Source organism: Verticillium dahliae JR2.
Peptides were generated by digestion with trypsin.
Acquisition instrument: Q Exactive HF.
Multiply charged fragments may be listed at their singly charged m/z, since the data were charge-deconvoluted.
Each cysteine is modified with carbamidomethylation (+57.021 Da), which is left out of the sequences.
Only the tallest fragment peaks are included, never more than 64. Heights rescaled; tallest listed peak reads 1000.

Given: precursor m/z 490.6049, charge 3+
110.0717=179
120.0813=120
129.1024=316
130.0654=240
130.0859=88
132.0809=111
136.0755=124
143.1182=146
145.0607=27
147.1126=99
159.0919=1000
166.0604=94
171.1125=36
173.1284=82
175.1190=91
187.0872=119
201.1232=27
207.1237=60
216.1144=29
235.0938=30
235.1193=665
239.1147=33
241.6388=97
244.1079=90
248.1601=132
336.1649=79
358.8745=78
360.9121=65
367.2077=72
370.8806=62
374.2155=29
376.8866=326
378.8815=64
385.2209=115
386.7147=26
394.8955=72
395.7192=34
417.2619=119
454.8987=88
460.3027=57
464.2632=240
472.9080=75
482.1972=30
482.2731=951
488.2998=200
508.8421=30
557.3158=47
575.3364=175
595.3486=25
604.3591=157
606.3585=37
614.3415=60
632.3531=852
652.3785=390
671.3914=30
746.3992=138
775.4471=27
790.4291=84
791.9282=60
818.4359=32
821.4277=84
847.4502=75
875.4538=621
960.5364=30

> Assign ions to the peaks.
159.0919 (imm W), 482.2731 (y_4), 632.3531 (b_6), 235.1193 (internal-PH), 875.4538 (b_8), 652.3785 (y_6), 129.1024 (y_1-H2O), 464.2632 (y_4-H2O), 488.2998 (b_4), 110.0717 (imm H), 575.3364 (b_5), 604.3591 (a_6), 143.1182 (internal-GI-CO), 248.1601 (y_2), 120.0813 (imm F), 417.2619 (b_3), 385.2209 (y_3), 147.1126 (y_1), 241.6388 (y_4++), 244.1079 (internal-GW), 130.0859 (y_1-NH3), 821.4277 (y_7-NH3), 336.1649 (internal-PHT), 367.2077 (y_3-H2O), 614.3415 (b_6-H2O), 207.1237 (internal-PH-CO), 460.3027 (a_4), 557.3158 (b_5-H2O), 171.1125 (internal-GI), 239.1147 (internal-HT), 818.4359 (b_7), 216.1144 (internal-GW-CO), 145.0607 (internal-SG)

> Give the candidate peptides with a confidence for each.
RFIASGWGIPHTK
Conf.: 99%
Other possibilities: none

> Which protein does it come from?
NmrA-like domain-containing protein (BJF96_g10301, A0AA44W7I1), residues 101 to 113.

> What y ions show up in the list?
y1, y2, y3, y4 and y6.

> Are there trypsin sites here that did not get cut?
Total missed: 1 (after R1).

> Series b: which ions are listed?
b3, b4, b5, b6, b7 and b8.